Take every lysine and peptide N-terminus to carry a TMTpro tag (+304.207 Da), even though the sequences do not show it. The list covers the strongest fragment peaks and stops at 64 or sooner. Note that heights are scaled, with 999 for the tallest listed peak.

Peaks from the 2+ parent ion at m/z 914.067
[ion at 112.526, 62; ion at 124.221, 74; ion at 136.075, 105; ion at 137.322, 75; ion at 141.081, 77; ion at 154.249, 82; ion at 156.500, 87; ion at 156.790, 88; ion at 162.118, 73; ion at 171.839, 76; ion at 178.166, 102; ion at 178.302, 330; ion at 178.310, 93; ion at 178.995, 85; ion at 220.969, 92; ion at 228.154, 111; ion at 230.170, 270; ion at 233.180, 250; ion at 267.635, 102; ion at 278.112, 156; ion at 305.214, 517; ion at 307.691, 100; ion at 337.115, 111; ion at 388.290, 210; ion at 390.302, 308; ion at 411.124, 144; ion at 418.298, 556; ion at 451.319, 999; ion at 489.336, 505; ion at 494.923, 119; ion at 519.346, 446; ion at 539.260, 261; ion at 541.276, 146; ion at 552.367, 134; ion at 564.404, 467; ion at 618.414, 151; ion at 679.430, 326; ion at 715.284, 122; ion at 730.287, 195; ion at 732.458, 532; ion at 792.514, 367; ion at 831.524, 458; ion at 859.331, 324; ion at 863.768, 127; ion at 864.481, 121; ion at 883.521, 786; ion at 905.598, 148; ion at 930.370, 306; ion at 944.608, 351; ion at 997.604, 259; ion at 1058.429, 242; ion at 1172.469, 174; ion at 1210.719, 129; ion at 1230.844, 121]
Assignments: 451.319 [y1+ +K] | 552.367 [y2+ +T] | 883.521 [y5+ +PSF] | 418.298 [b1+ +L] | 519.346 [b2+ +T] | 618.414 [b3+ +V] | 732.458 [b4+ +N] | 831.524 [b5+ +V] | 944.608 [b6+ +L] | 390.302 [a1+] | 305.214 [cleaved tag]
Best candidate: LTVNVLPSFTK - 99%
Modified residues: only the fixed ones
Matched intensity: 41%
Cleavages seen: 8 of 10
Taxon: Mus musculus
Precursor neutral mass: 1826.119 Da
Order not fixed by the main ion series: P7-F9

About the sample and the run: Sample origin: Mus musculus. Conditions of this sample: strain: C57BL/6J; genotype: wild type; mixed in run: ages 6, 15, 24 and 30 months. The proteins had been digested by trypsin. Analysis was carried out on Orbitrap Fusion Lumos.